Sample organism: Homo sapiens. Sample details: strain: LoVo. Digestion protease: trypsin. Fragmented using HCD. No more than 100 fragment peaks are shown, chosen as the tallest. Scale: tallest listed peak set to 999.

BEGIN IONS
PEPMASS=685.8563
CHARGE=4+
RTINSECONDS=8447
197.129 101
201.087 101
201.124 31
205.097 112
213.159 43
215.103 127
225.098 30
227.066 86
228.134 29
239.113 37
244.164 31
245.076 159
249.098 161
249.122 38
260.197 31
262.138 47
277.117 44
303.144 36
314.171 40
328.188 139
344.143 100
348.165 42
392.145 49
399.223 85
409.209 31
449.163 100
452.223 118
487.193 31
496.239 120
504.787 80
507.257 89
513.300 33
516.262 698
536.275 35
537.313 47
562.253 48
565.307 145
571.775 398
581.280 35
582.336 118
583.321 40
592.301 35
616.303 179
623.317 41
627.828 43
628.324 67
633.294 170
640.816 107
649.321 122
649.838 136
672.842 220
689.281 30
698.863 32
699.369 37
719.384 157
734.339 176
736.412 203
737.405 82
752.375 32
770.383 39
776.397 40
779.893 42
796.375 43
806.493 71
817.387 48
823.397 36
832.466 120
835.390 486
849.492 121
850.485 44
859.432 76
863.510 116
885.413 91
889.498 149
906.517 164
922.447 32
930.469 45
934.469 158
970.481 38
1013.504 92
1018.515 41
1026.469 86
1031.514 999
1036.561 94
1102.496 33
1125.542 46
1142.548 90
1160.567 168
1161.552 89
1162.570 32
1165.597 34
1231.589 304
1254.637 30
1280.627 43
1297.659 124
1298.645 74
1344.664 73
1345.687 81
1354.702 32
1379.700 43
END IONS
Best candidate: (carb)-LNSHLKLGFEDVIAEPVTTHSFDK
Posterior probability: 0.75
Other candidates: LNSHLK(carb)LGFEDVIAEPVTTHSFDK (0.20)
The fragments leave the site open.
Source protein: Caveolin-2 (CAV2, P51636); Residues: 45-68; Organism: Homo sapiens
Ions assigned for the leading candidate:
internal PV: 197.129
internal AE: 201.087
internal VT: 201.124
internal GF: 205.097
internal VI: 213.159
internal DV: 215.103
internal SH: 225.098
internal ED-H2O: 227.066
b4-H2O²⁺: 239.113
internal ED: 245.076
internal FE-CO: 249.122
y2: 262.138
internal FE: 277.117
internal IAE: 314.171
internal DVI: 328.188
internal EDV: 344.143
internal FED: 392.145
internal DVIA: 399.223
y3: 409.209
internal GFED: 449.163
internal NSHL: 452.223
internal HSFD: 487.193
y4: 496.239
y9-H2O²⁺: 507.257
y9²⁺: 516.262
y10-H2O²⁺: 571.775
y11²⁺: 616.303
internal PVTTHS: 623.317
y5: 633.294
b11-NH3²⁺: 640.816
b11²⁺: 649.321
y12²⁺: 672.842
b12²⁺: 698.863
b12²⁺ iso1: 699.369
b6-NH3: 719.384
y6: 734.339
b6: 736.412
y14²⁺: 779.893
y7-H2O: 817.387
b7-NH3: 832.466
y7: 835.390
b7: 849.492
b8-NH3: 889.498
b8: 906.517
y8: 934.469
y9-H2O: 1013.504
y9: 1031.514
b9-NH3: 1036.561
y10-H2O: 1142.548
y10: 1160.567
b10-NH3: 1165.597
y11: 1231.589
b11-NH3: 1280.627
b11: 1297.659
y12: 1344.664
b12-NH3: 1379.700